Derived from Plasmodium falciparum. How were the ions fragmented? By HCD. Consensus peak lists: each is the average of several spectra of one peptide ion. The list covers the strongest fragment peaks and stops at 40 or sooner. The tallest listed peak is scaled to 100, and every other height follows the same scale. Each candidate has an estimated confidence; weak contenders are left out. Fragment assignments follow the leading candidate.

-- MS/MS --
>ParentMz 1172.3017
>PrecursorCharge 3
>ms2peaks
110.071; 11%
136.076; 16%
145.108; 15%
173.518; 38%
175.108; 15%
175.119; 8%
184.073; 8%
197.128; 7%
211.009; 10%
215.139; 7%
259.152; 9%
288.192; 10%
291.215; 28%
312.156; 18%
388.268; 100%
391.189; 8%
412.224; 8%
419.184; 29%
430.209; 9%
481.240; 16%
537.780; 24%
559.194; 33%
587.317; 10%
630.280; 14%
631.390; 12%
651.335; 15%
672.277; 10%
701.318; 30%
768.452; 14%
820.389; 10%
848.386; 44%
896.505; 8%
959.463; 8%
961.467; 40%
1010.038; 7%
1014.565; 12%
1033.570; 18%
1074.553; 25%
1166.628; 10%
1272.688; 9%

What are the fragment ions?
291.215 y1 +K[iTRAQ4plex]; 388.268 y2 +P; 631.390 y5 +SGV; 768.452 y6 +H; 896.505 y7 +Q; 1033.570 y8 +H; 1014.565 y17²⁺; 259.152 b1 +[iTRAQ4plex]-N; 419.184 b2 +C[Carbamidomethyl]; 630.280 b4 +PN; 701.318 b5 +A; 848.386 b6 +F; 961.467 b7 +I; 1074.553 b8 +I; 1272.688 b10 +VV; 391.189 a2; 820.389 a6; 1166.628 p-NH3³⁺; 197.128 internal-PV; 312.156 internal-PVD; 412.224 internal-VTNP; 430.209 internal-PNAF; 110.071 H immonium; 145.108 whole tag

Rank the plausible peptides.
[iTRAQ4plex]-NC[Carbamidomethyl]PNAFIIVVTNPVDVMVQLLHQHSGVPK[iTRAQ4plex], very high, 99%

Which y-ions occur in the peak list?
y1, y2, y5, y6, y7, y8 and y17.

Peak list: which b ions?
b1, b2, b4, b5, b6, b7, b8 and b10.